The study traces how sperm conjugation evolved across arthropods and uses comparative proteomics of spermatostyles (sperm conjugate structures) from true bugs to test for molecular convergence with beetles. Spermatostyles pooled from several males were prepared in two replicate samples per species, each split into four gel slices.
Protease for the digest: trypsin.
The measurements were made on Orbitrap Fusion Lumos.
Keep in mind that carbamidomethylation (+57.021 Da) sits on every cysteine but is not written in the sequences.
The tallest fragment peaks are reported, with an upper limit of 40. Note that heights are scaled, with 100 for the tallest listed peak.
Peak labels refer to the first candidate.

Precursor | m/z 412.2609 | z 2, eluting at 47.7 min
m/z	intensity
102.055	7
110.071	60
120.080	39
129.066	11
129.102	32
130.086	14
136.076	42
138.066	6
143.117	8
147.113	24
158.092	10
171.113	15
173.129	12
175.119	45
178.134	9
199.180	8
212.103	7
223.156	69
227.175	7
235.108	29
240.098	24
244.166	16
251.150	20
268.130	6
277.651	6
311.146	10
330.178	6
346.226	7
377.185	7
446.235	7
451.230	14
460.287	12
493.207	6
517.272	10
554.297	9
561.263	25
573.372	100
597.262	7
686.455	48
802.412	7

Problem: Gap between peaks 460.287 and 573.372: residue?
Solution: Gap 113.085: leucine or isoleucine (L/I), residue mass 113.084.

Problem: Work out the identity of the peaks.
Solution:
y1	175.119
y4	460.287
y5	573.372
y6	686.455
b2	251.150
y1-17	158.092
y3-17	330.178
b3-18	346.226
a2	223.156
int IL-28	199.180
int IL	227.175
immonium H	110.071

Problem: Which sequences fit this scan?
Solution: HILLATR
Reliability: high, 99%
Could also be: none